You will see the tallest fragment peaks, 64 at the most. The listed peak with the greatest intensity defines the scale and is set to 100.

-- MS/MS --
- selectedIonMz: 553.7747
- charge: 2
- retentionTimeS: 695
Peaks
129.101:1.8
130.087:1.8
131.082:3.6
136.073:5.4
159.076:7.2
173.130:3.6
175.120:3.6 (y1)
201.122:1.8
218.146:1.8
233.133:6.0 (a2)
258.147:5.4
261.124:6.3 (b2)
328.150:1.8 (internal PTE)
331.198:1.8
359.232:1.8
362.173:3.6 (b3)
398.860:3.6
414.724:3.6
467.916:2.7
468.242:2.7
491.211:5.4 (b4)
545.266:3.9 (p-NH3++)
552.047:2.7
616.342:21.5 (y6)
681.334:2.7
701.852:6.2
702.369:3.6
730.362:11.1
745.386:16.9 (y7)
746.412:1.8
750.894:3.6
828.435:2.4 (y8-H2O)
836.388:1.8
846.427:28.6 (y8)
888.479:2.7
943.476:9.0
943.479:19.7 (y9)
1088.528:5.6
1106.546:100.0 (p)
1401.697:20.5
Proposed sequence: YPTEGAELAR
Reliability: secure
Modified residues: none | Calculated monoisotopic mass: 1105.5404 Da | Measured neutral mass: 1105.535 Da | Residues whose order the peaks leave open: G5-A9

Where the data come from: Conditions of this sample: organism: Schwanniomyces etchellsii; strain: CECT 11406; material: yeast cells. Proteins were digested with trypsin. The measurements were made on TripleTOF 6600+.